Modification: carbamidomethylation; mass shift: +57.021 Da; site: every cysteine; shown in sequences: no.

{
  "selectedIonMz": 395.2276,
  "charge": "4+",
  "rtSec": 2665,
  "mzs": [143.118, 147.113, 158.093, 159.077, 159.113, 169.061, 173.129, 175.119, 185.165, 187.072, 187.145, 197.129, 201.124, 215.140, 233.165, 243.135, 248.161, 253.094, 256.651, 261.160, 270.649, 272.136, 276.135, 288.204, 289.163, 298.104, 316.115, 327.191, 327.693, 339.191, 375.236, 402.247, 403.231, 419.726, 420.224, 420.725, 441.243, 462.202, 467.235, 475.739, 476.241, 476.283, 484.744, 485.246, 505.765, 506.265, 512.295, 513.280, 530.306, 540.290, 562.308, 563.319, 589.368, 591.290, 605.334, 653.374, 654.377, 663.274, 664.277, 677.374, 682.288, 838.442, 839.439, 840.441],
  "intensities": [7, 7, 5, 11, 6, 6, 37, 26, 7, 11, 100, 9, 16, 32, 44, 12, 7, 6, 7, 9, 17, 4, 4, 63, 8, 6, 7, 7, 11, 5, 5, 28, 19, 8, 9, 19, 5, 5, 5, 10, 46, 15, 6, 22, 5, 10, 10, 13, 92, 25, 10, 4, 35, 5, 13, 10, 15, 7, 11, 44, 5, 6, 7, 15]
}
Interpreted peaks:
147.113  y1
215.140  a2
243.135  b2
420.224  y3
441.243  y7++
505.765  y8++
562.308  y9++
Possible peptides:
1) LELVLEAHRPICK - 90%
Theoretical neutral mass: 1576.8759 Da
Error: +3.4 ppm
Share of listed intensity explained: 8%
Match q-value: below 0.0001
Protein: Protein c-Fos (Fosl1, G3I2G1)
Protein positions: 163-175
Organism: Cricetulus griseus
Probable second peptide in the scan: TLEGELHDLR (3+, m/z 394.88): y1 175.119, y2 288.204, y3 403.231, y4 540.290, y5 653.374, y7 839.439

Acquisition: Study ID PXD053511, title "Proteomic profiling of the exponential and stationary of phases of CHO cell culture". The sample material stems from Cricetulus griseus. Experimental condition: strain: CHO-K1GS (non-antibody producing); material: cell pellet; medium: CD FortiCHO with 4 mM L-glutamine; treatment: cycloheximide before harvest; dose: 100 µg/ml for 5 min; time: 96 h (exponential phase). Digestion: trypsin. Acquisition details: instrument Orbitrap Eclipse, fragmentation HCD.